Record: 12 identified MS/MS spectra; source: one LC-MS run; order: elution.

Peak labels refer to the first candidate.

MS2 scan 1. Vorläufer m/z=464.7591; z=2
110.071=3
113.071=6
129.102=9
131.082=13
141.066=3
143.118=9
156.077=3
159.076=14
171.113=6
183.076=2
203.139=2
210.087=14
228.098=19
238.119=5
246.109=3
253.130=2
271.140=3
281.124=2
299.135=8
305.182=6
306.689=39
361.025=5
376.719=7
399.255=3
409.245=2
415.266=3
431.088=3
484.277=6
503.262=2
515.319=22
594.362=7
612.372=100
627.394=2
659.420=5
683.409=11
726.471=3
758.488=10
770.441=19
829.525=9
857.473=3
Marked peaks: 129.10 = y1-H2O | 131.08 = a2 | 141.07 = b2-H2O | 159.08 = b2 | 228.10 = b3-H2O | 246.11 = b3 | 299.14 = b4-H2O | 305.18 = y3 | 306.69 = y6++ | 376.72 = y8-H2O++ | 409.25 = internal-PPLT | 515.32 = y5 | 594.36 = y6-H2O | 612.37 = y6 | 683.41 = y7 | 770.44 = y8 | 857.47 = y9
Match: ASSAPPLTGK
Est. probability: 0.99
Also possible: none in contention

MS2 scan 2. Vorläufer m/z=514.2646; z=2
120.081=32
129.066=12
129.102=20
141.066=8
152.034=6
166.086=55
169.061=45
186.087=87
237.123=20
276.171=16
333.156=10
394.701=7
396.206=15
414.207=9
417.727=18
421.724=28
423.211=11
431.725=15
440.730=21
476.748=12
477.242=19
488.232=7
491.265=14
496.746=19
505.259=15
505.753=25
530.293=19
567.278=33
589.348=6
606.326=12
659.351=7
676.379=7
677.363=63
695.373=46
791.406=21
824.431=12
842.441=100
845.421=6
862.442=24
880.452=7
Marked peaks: 120.08 = imm(F) | 166.09 = y1 | 169.06 = b2-NH3 | 186.09 = b2 | 237.12 = y2 | 276.17 = internal-FK | 333.16 = b3 | 396.21 = b7++ | 421.72 = y7++ | 423.21 = b8-NH3++ | 431.73 = b8++ | 476.75 = y8-H2O++ | 477.24 = y8-NH3++ | 505.26 = precursor-H2O++ | 505.75 = precursor-NH3++ | 567.28 = y5 | 589.35 = b5 | 659.35 = b6-NH3 | 676.38 = b6 | 677.36 = y6-H2O | 695.37 = y6 | 791.41 = b7 | 824.43 = y7-H2O | 842.44 = y7 | 845.42 = b8-NH3 | 862.44 = b8
Match: GQFKKSDAF
Est. probability: 0.99
Also possible: none in contention

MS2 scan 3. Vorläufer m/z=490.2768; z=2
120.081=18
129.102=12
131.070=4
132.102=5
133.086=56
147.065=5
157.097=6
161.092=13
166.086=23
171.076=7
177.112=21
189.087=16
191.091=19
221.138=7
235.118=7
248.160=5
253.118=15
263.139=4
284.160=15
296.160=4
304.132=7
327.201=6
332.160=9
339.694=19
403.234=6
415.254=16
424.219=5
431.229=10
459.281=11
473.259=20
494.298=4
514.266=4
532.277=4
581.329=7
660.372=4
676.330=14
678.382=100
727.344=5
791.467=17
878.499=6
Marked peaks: 120.08 = imm(F) | 129.10 = y1-H2O | 161.09 = a2 | 171.08 = b2-H2O | 189.09 = b2 | 248.16 = y2 | 284.16 = b3-H2O | 332.16 = internal-PSF | 339.69 = y6++ | 431.23 = internal-PSFV | 494.30 = y4 | 532.28 = internal-PSFVT | 581.33 = y5 | 660.37 = y6-H2O | 678.38 = y6 | 791.47 = y7 | 878.50 = y8
Match: TSLPSFVTK
Est. probability: 0.85
Also possible: TSLPSSKLF (0.15)
Different peptides fit this precursor.

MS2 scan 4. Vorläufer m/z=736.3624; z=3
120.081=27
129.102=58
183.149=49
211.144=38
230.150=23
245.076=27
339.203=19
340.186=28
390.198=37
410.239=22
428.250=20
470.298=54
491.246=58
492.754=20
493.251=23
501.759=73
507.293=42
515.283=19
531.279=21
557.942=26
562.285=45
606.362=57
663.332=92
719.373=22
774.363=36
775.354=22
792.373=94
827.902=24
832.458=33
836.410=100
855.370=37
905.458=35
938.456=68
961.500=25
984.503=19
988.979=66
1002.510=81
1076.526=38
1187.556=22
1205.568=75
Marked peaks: 120.08 = imm(F) | 183.15 = internal-PL-CO | 211.14 = internal-PL | 230.15 = internal-TK | 245.08 = y2-NH3 | 340.19 = internal-EPL | 390.20 = y3 | 410.24 = b4-H2O | 428.25 = b4 | 491.25 = y4 | 492.75 = y9-H2O++ | 493.25 = y9-NH3++ | 501.76 = y9++ | 515.28 = b5 | 562.29 = y5 | 663.33 = y6 | 719.37 = b7 | 774.36 = y7-H2O | 775.35 = y7-NH3 | 792.37 = y7 | 832.46 = b8 | 905.46 = y8 | 961.50 = b9 | 984.50 = y9-H2O | 1002.51 = y9 | 1076.53 = b10 | 1187.56 = b11-H2O | 1205.57 = b11
Match: ADKLSFGLEDEPLETATKEN
Est. probability: 0.99
Also possible: none in contention

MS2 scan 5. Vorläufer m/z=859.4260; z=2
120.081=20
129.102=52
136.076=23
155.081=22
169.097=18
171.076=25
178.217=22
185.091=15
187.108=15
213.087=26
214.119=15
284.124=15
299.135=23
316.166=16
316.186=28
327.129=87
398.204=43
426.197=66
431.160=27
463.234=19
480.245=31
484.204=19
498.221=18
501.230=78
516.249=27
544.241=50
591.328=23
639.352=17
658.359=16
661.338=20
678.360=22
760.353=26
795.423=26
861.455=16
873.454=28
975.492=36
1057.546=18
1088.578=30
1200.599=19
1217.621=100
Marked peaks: 327.13 = internal-PDN | 426.20 = internal-PDNV | 484.20 = y5-NH3 | 501.23 = y5 | 661.34 = b7 | 861.46 = b9 | 975.49 = b10 | 1088.58 = b11 | 1200.60 = b12-NH3 | 1217.62 = b12
Match: SSGLKGMSLNLEPDNVG
Est. probability: 0.90
Also possible: none in contention

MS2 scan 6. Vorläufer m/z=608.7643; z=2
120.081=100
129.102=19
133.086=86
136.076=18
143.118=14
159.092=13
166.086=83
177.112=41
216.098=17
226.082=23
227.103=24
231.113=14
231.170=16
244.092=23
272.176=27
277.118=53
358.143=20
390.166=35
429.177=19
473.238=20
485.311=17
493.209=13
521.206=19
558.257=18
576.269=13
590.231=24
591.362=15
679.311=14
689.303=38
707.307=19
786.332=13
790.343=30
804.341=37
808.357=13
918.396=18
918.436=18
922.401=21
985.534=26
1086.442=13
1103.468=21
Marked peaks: 120.08 = imm(F) | 136.08 = imm(Y) | 166.09 = y1 | 216.10 = internal-TN | 226.08 = internal-NE-H2O | 227.10 = internal-PE | 244.09 = internal-NE | 277.12 = y2-H2O | 358.14 = b3 | 390.17 = internal-PEY | 493.21 = a4 | 521.21 = b4 | 576.27 = internal-PEYSV | 590.23 = b5-H2O | 679.31 = a6 | 689.30 = b6-H2O | 707.31 = b6 | 790.34 = b7-H2O | 808.36 = b7 | 922.40 = b8
Match: MPEYSVTNEF
Est. probability: 0.99
Also possible: none in contention

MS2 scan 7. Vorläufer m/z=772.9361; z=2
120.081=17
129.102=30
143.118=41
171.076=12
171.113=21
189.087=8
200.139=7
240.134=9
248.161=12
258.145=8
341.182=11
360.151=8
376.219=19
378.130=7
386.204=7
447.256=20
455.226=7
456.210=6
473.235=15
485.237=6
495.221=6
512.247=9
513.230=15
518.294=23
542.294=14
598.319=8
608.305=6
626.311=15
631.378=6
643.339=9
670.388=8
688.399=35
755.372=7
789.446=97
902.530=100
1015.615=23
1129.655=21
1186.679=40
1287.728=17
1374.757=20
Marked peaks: 143.12 = a2 | 171.08 = internal-ST-H2O | 171.11 = b2 | 189.09 = internal-ST | 200.14 = internal-AK | 240.13 = b3-H2O | 248.16 = y2 | 258.15 = b3 | 341.18 = b4-H2O | 360.15 = internal-STGN | 376.22 = y4 | 386.20 = internal-TGNL | 447.26 = y5 | 512.25 = b6-H2O | 513.23 = b6-NH3 | 518.29 = y6 | 626.31 = b7-NH3 | 631.38 = y7 | 643.34 = b7 | 670.39 = y8-H2O | 688.40 = y8 | 789.45 = y9 | 902.53 = y10 | 1015.62 = y11 | 1129.66 = y12 | 1186.68 = y13 | 1287.73 = y14 | 1374.76 = y15
Match: GISTGNLITGLAAGAKT
Est. probability: 0.99
Also possible: none in contention

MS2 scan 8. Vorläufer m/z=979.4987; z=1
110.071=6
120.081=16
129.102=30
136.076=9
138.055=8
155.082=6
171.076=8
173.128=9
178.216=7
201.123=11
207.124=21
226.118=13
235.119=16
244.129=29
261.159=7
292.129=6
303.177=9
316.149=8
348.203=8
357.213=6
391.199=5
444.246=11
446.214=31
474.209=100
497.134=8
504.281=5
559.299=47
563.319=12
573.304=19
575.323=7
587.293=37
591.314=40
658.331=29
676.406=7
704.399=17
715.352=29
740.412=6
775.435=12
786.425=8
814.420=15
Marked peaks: 110.07 = imm(H) | 120.08 = imm(F) | 348.20 = internal-PHI | 446.21 = a4 | 474.21 = b4 | 559.30 = a5 | 587.29 = b5 | 658.33 = b6 | 715.35 = b7 | 740.41 = y7 | 786.43 = a8 | 814.42 = b8
Match: (pyro)-QQPHIAGVF
Est. probability: 0.99
Also possible: none in contention

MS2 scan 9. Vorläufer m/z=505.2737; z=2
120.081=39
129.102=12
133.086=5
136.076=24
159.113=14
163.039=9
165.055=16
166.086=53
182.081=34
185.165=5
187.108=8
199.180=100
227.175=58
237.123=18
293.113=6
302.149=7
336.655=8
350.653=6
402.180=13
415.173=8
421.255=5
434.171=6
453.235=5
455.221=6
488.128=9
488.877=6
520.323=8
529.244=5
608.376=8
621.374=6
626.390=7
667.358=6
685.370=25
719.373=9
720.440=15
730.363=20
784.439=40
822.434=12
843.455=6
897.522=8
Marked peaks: 120.08 = imm(F) | 166.09 = y1 | 199.18 = a2 | 227.18 = b2 | 237.12 = y2 | 434.17 = internal-ANTM(ox) | 608.38 = b6-H2O | 626.39 = b6 | 719.37 = y7-CH4SO
Match: LIIANTM(ox)AF
Est. probability: 0.99
Also possible: none in contention
Likely co-fragmented peptide: ILVGLLHM(ox)V, 2+, precursor 505.81. Ions: 402.18 = y3 | 685.37 = y6 | 784.44 = y7 | 897.52 = y8

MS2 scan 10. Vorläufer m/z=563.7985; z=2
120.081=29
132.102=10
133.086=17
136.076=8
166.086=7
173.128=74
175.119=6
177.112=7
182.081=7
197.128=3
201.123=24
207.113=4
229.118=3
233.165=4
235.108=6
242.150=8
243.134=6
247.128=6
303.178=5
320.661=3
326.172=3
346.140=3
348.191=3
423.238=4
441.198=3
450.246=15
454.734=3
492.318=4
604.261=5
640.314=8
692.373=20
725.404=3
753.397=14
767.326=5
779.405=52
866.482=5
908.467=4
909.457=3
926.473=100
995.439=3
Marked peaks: 120.08 = imm(F) | 173.13 = a2 | 175.12 = y1 | 201.12 = b2 | 207.11 = internal-FS-CO | 235.11 = internal-FS | 243.13 = internal-EI | 303.18 = y2 | 348.19 = b3 | 450.25 = y3 | 454.73 = y7-H2O++ | 692.37 = y5 | 779.41 = y6 | 908.47 = y7-H2O | 926.47 = y7
Match: SIFSEIFQR
Est. probability: 0.99
Also possible: none in contention

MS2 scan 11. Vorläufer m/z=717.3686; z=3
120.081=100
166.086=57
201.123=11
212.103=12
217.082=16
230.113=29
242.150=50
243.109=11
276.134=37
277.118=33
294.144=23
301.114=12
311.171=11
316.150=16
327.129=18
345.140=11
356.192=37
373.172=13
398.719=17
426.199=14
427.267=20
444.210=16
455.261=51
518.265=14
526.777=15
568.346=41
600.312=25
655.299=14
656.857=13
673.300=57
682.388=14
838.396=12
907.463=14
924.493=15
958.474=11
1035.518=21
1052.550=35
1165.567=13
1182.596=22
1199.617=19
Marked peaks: 120.08 = imm(F) | 166.09 = y1 | 201.12 = internal-TV | 212.10 = internal-TQ-H2O | 217.08 = internal-DT | 230.11 = internal-TQ | 242.15 = b2 | 243.11 = internal-QN | 276.13 = y2-H2O | 277.12 = y2-NH3 | 294.14 = y2 | 316.15 = internal-TVD | 327.13 = internal-DTQ-H2O | 345.14 = internal-DTQ | 356.19 = b3 | 373.17 = internal-GTVD | 427.27 = a4 | 444.21 = internal-VDTQ | 455.26 = b4 | 568.35 = b5 | 682.39 = b6 | 838.40 = y8 | 907.46 = b8-NH3 | 924.49 = b8 | 1035.52 = b9-NH3 | 1052.55 = b9 | 1182.60 = b10-NH3 | 1199.62 = b10
Match: LQNVLNNQQFLAGTVDTQF
Est. probability: 0.99
Also possible: none in contention

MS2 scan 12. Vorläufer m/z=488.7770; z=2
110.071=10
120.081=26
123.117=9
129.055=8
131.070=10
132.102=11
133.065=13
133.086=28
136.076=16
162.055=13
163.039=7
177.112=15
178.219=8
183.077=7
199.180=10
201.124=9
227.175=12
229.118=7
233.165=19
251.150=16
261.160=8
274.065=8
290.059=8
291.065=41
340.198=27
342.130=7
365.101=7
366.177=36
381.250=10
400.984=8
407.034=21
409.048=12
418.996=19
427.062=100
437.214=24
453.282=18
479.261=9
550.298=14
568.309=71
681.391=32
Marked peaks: 110.07 = imm(H) | 132.10 = y1 | 183.08 = b2 | 340.20 = y3 | 366.18 = internal-DLH | 437.21 = internal-DLHA | 453.28 = y4 | 479.26 = internal-LDLH | 550.30 = y5-H2O | 568.31 = y5 | 681.39 = y6
Match: (pyro)-QALLDLHAL
Est. probability: 0.99
Also possible: none in contention

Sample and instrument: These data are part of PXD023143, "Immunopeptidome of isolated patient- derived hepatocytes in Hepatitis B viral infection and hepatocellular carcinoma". Biological source: Homo sapiens. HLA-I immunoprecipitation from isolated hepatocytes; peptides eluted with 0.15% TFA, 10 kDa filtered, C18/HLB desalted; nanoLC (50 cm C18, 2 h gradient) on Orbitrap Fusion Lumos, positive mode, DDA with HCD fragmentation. The sample: extract: HLA-I bound peptides (immunoprecipitation). Digestion: none; peptides measured without protease treatment. The fragmentation method was HCD, and the measurements were made on Orbitrap Fusion Lumos.